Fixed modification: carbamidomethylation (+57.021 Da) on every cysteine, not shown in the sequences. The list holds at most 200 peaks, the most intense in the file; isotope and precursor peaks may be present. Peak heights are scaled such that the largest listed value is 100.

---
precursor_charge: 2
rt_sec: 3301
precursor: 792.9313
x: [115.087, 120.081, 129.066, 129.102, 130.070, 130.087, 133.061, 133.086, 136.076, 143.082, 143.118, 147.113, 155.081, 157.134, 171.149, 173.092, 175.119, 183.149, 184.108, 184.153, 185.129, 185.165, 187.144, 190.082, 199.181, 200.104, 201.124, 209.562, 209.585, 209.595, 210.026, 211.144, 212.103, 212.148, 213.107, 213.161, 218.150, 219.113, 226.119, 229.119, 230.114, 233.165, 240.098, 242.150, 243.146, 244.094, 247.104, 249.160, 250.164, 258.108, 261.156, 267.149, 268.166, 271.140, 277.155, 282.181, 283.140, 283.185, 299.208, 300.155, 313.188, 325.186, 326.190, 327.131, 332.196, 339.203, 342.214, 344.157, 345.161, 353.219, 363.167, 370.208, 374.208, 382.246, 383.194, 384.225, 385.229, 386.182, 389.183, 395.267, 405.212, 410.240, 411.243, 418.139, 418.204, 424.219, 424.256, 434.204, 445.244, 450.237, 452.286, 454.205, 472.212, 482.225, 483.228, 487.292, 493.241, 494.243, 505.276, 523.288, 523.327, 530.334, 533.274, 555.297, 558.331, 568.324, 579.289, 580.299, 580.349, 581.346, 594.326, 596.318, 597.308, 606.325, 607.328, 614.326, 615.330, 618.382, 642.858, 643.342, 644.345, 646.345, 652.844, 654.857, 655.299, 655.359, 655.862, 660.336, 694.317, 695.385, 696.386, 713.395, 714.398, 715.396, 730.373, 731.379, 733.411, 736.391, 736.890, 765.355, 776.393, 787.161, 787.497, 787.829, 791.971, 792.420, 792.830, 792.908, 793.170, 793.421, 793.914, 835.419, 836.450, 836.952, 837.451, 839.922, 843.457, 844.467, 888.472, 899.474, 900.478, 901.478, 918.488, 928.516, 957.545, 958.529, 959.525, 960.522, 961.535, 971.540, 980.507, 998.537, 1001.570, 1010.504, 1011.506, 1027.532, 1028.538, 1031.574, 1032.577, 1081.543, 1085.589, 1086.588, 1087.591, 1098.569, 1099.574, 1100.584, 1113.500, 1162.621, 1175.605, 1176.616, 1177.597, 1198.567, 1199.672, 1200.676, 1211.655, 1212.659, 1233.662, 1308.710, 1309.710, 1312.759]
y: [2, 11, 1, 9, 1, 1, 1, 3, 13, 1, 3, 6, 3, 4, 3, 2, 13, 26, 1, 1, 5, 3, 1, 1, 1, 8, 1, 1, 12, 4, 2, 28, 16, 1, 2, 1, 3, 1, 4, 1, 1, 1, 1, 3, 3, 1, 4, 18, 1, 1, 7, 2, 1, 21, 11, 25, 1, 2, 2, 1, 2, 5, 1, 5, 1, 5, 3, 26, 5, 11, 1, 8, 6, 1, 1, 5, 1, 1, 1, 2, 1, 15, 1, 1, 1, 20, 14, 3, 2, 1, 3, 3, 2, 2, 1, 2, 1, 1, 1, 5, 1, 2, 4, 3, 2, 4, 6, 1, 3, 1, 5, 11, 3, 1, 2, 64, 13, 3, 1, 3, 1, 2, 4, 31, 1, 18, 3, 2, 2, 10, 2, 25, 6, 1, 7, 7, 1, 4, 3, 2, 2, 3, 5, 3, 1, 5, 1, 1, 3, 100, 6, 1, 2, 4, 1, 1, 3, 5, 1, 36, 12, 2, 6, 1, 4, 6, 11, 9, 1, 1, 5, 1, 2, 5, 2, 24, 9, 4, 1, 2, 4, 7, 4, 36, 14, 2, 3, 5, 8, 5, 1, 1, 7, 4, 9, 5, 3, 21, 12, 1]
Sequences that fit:
- IYPLAQWVPVQDR (0.99)
Modifications: none
Calculated mass: 1583.8460 Da
Share of listed intensity explained: 50%
Bonds covered: 10 of 12
Protein: Sll0064 protein (sll0064, Q55146)
Residues: 169-181
Residues whose order the peaks leave open: P9-V10, Q11-D12
Fragment annotation:
* 136.076 = Y immonium
* 157.134 = LA-CO internal
* 175.119 = y1
* 183.149 = PL-CO internal
* 184.153 = PL-CO internal M+1
* 185.129 = LA internal
* 200.104 = AQ internal
* 211.144 = PL internal
* 212.148 = PL internal M+1
* 244.094 = QD internal
* 249.160 = a2
* 250.164 = a2 M+1
* 277.155 = b2
* 282.181 = PLA internal
* 283.185 = PLA internal M+1
* 313.188 = LAQ internal
* 325.186 = PVQ internal
* 326.190 = PVQ internal M+1
* 374.208 = b3
* 386.182 = AQW internal
* 410.240 = PLAQ internal
* 411.243 = PLAQ internal M+1
* 418.204 = y3
* 424.256 = VPVQ internal
* 445.244 = YPLA internal
* 450.237 = y7^2
* 487.292 = b4
* 530.334 = a5
* 558.331 = b5
* 596.318 = y5-H2O
* 606.325 = y10^2
* 614.326 = y5
* 615.330 = y5 M+1
* 646.345 = y11-NH3^2
* 654.857 = y11^2
* 655.359 = y11^2 M+1
* 655.862 = y11^2 M+2
* 695.385 = y6-H2O
* 696.386 = y6-H2O M+1
* 713.395 = y6
* 714.398 = y6 M+1
* 715.396 = y6 M+2
* 736.391 = y12^2
* 736.890 = y12^2 M+1
* 899.474 = y7
* 900.478 = y7 M+1
* 901.478 = y7 M+2
* 971.540 = b8
* 1010.504 = y8-NH3
* 1011.506 = y8-NH3 M+1
* 1027.532 = y8
* 1028.538 = y8 M+1
* 1081.543 = y9-NH3
* 1098.569 = y9
* 1099.574 = y9 M+1
* 1100.584 = y9 M+2
* 1211.655 = y10
* 1212.659 = y10 M+1
* 1308.710 = y11
* 1309.710 = y11 M+1

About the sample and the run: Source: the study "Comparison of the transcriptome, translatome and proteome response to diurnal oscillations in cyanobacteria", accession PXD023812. Sample origin: Synechocystis sp. PCC 6803 substr. GT-I. Sample details: strain: PCC 6803 substrain GT-I; material: cells; medium: BG-11; setting: turbidostat photobioreactor, artificial day-night light regime, 7% CO2. Protease used: trypsin. Data were collected with HCD fragmentation on Q Exactive HF.